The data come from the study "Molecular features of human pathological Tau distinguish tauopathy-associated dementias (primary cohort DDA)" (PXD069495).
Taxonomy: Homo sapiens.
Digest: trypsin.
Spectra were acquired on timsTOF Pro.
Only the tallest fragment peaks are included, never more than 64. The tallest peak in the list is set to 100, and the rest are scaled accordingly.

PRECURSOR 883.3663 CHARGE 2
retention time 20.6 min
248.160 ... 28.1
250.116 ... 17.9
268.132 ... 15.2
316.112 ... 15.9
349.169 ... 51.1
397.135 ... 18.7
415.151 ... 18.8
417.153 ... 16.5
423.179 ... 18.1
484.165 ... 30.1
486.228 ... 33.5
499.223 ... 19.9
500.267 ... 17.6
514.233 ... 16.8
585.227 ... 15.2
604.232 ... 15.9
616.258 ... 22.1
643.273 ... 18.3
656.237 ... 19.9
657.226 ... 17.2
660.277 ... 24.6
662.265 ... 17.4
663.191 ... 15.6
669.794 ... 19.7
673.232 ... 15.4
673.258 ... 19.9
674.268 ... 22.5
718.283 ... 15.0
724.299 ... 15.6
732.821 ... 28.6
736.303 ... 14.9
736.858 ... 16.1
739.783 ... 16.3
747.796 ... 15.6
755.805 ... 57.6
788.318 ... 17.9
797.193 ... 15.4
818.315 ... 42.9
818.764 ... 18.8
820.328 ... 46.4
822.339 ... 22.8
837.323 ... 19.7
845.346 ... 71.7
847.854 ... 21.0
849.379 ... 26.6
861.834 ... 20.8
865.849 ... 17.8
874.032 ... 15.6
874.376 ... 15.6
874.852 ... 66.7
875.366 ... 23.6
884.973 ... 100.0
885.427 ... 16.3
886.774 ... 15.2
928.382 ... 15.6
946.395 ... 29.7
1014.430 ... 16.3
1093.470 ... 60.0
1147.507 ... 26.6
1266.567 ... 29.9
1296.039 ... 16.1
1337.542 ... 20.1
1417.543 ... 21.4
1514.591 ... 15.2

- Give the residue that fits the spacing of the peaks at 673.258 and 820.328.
  The gap is 147.070, which matches phenylalanine (F), residue mass 147.068.

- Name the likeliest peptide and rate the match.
  1. GPTC(+71.04)NEFTGQC(+71.04)HC(+71.04)R (99%)

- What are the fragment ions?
  * 349.169 = y2
* 486.228 = y3
* 660.277 = y4
* 788.318 = y5
* 845.346 = y6
* 946.395 = y7
* 1093.470 = y8
* 755.805 = y11^2+
* 673.258 = b6
* 820.328 = b7
* 1417.543 = b12
* 928.382 = y7-18
* 656.237 = b6-17
* 874.376 = prec-18^2+
* 874.852 = prec-17^2+

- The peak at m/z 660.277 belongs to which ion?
  The signal at m/z 660.277 is annotated y4: the last 4 residues (CHCR), charge 1+.

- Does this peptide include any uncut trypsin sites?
  There are none.